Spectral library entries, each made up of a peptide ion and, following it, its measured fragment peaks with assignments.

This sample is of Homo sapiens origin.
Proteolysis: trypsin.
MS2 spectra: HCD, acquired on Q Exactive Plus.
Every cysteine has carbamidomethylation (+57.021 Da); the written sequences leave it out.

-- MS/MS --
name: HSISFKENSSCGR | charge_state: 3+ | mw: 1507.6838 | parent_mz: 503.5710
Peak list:
[110.07, 64] <immonium H>
[129.10, 100]
[130.09, 8]
[136.08, 23]
[147.11, 15]
[173.13, 18]
[175.12, 18] <y1+>
[181.10, 15]
[201.12, 13]
[225.10, 25] <b2+>
[229.06, 11]
[232.14, 10] <y2+>
[258.15, 8]
[288.21, 9]
[361.20, 43]
[392.17, 10] <y3+>
[401.21, 10]
[403.22, 12]
[406.21, 15] <b7-H2O++>
[415.22, 13] <b7++>
[425.22, 8] <b4+>
[446.74, 21]
[451.24, 14]
[457.23, 10]
[479.21, 22] <y4+>
[487.27, 8]
[497.57, 22] <p-H2O+++>
[497.91, 24] <p-H2O+++ isotope>
[539.61, 9]
[542.75, 13] <y9++>
[547.30, 12]
[554.28, 17] <b5-H2O+>
[563.31, 11]
[566.24, 38] <y5+>
[572.28, 10] <b5+>
[577.28, 13]
[583.29, 11]
[586.27, 15] <y10++>
[588.25, 18]
[591.32, 9]
[625.34, 12]
[625.84, 20]
[631.82, 12]
[634.31, 10]
[643.30, 11]
[676.35, 9]
[677.34, 19]
[680.28, 55] <y6+>
[686.32, 39] <y12++>
[692.31, 17]
[760.41, 10]
[773.34, 17]
[791.33, 8] <y7-H2O+>
[793.36, 14]
[805.44, 10]
[809.32, 54] <y7+>
[828.43, 23]
[867.38, 10]
[868.38, 25]
[872.40, 10]
[892.47, 12]
[973.55, 17]
[1233.34, 8]
[1323.71, 8]
Assignment confidence: 0.90

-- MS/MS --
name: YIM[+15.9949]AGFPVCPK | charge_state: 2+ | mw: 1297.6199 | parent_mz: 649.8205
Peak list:
[104.11, 6]
[109.80, 7]
[110.07, 8]
[120.08, 24] <immonium F>
[125.25, 8]
[129.10, 27] <y1-H2O+>
[136.08, 65] <immonium Y>
[147.11, 13] <y1+>
[175.12, 13]
[178.32, 12]
[178.52, 9]
[185.16, 18]
[191.08, 12] <M[+15.9949]A-CO internal>
[198.59, 10]
[199.18, 11]
[200.14, 19]
[201.12, 13]
[213.16, 18]
[219.08, 24] <M[+15.9949]A internal>
[228.13, 19]
[235.38, 10]
[244.09, 13]
[244.17, 18] <y2+>
[249.16, 73] <a2+>
[258.09, 15] <CP internal>
[269.09, 13]
[276.10, 14]
[277.16, 25] <b2+>
[288.20, 14]
[357.16, 26] <PVC internal>
[404.20, 44] <y3+>
[424.19, 28] <b3+>
[456.22, 12]
[479.75, 21]
[506.30, 15]
[546.28, 18]
[599.30, 12]
[600.31, 100] <y5+>
[627.97, 13]
[747.39, 27] <y6+>
[773.40, 15]
[804.40, 70] <y7+>
[843.50, 26]
[875.45, 71] <y8+>
[958.48, 39] <y9-CH4SO+>
[973.54, 19]
[1022.48, 53] <y9+>
[1067.54, 15]
[1071.50, 17]
Assignment confidence: 0.90